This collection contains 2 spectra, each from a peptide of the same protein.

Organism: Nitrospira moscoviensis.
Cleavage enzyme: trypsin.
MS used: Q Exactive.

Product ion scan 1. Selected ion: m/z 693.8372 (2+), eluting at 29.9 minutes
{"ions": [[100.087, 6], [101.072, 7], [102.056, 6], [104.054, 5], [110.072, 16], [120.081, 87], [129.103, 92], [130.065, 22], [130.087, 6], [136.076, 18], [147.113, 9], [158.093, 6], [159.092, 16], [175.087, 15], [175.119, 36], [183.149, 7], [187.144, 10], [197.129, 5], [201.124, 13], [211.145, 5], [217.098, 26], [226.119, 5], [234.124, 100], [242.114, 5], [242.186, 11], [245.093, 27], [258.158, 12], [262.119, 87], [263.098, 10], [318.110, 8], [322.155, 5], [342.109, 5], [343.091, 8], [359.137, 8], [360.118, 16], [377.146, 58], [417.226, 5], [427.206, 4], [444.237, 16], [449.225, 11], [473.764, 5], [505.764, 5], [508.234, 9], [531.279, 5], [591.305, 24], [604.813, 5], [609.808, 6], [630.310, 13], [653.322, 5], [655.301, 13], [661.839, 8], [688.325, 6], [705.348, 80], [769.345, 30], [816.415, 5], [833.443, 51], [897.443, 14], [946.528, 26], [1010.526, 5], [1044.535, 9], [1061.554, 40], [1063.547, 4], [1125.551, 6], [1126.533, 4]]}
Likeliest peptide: NFDLKNFWM[+15.9949]R (confidence 99%)
What each peak is: 104.054 -> imm M; 120.081 -> imm F; 158.093 -> y1-NH3; 159.092 -> imm W; 175.119 -> y1; 234.124 -> a2; 242.186 -> int LK; 245.093 -> b2-NH3; 258.158 -> y2-CH4SO; 262.119 -> b2; 322.155 -> y2; 359.137 -> b3-H2O; 360.118 -> b3-NH3; 377.146 -> b3; 417.226 -> y6-CH4SO 2+; 444.237 -> y3-CH4SO; 449.225 -> y6 2+; 473.764 -> y7-CH4SO 2+; 505.764 -> y7 2+; 508.234 -> y3; 591.305 -> y4-CH4SO; 655.301 -> y4; 661.839 -> p-CH4SO 2+; 705.348 -> y5-CH4SO; 769.345 -> y5; 833.443 -> y6-CH4SO; 897.443 -> y6; 946.528 -> y7-CH4SO; 1010.526 -> y7; 1061.554 -> y8-CH4SO; 1125.551 -> y8

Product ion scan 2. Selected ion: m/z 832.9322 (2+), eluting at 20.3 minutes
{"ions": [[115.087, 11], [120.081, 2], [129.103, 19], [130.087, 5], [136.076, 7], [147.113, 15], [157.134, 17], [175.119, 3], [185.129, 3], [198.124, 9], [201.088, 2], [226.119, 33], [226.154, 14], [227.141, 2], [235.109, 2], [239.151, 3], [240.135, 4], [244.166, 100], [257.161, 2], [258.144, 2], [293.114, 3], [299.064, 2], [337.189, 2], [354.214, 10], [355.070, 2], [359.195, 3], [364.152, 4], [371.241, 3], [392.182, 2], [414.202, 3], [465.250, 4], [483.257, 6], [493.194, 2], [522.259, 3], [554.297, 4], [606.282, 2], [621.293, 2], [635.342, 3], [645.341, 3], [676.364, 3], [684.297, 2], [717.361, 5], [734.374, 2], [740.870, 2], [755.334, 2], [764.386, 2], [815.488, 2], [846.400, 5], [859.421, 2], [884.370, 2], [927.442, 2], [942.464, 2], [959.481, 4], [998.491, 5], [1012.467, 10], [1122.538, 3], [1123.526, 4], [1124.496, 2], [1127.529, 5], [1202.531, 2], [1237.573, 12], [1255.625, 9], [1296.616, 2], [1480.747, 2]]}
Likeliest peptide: AIPQKEAYELYDPK (confidence 99%)
What each peak is: 129.103 -> y1-H2O; 130.087 -> y1-NH3; 136.076 -> imm Y; 147.113 -> y1; 157.134 -> a2; 185.129 -> b2; 198.124 -> int PQ-CO; 201.088 -> int EA; 226.119 -> int PQ; 226.154 -> y2-H2O; 227.141 -> y2-NH3; 235.109 -> int AY; 240.135 -> int KE-H2O; 244.166 -> y2; 257.161 -> int QK; 258.144 -> int KE; 293.114 -> int YE; 354.214 -> int PQK; 359.195 -> y3; 364.152 -> int EAY; 392.182 -> int LYD; 483.257 -> int PQKE; 493.194 -> int EAYE; 522.259 -> y4; 554.297 -> int PQKEA; 635.342 -> y5; 717.361 -> int PQKEAY; 740.870 -> y12 2+; 764.386 -> y6; 927.442 -> y7; 998.491 -> y8; 1127.529 -> y9; 1255.625 -> y10; 1480.747 -> y12

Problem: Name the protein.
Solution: Alginate export domain-containing protein (NITMOv2_4425, A0A0K2GIM6).

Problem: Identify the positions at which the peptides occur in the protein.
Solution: AIPQKEAYELYDPK (54-67), NFDLKNFWMR (71-80).

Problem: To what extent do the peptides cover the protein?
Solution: They account for 24 of the protein's 568 residues (4%).